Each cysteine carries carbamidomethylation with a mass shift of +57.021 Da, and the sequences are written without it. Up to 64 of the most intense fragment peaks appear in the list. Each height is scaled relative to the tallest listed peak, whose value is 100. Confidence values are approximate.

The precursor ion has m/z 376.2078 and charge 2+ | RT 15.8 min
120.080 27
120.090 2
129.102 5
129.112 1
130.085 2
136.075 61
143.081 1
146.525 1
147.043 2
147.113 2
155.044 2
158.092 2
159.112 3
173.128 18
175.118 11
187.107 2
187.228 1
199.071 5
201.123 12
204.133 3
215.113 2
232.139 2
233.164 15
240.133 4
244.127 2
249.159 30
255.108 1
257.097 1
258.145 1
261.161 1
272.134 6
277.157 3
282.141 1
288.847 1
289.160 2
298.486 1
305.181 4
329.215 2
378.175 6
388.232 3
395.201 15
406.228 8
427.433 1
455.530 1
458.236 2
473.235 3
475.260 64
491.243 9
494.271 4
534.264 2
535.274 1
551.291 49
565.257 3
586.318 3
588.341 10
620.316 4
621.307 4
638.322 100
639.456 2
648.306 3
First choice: ISGVYGR (0.99)
Elemental formula: C33H54N10O10
Theoretical neutral mass: 750.4024 Da
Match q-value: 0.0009
Protein: Dimethylglycine dehydrogenase, mitochondrial (CELE_Y37E3.17, A0A486WWC6)
Position in protein: 454-460
Species: Caenorhabditis elegans
Observed mass: 750.401 Da
Peak labels: imm R (129.11), imm Y (136.08), y1-NH3 (158.09), a2 (173.13), y1 (175.12), b2 (201.12), y2-NH3 (215.11), y2 (232.14), b3-H2O (240.13), SGV internal (244.13), b3 (258.15), y3-NH3 (378.18), y3 (395.20), y4 (494.27), y5-NH3 (534.26), y5 (551.29), y6-H2O (620.32), y6 (638.32)

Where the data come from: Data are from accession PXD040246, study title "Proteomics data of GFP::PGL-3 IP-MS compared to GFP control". Organism(s): Caenorhabditis elegans. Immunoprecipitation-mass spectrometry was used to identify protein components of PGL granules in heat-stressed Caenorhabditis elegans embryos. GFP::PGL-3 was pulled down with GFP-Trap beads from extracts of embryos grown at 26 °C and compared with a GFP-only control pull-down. Sample conditions: material: embryos; treatment: heat stress (26 °C); extract: GFP-Trap immunoprecipitation. Cleaved with trypsin. For these measurements the instrument was Orbitrap Exploris 480 and fragmentation was done by HCD.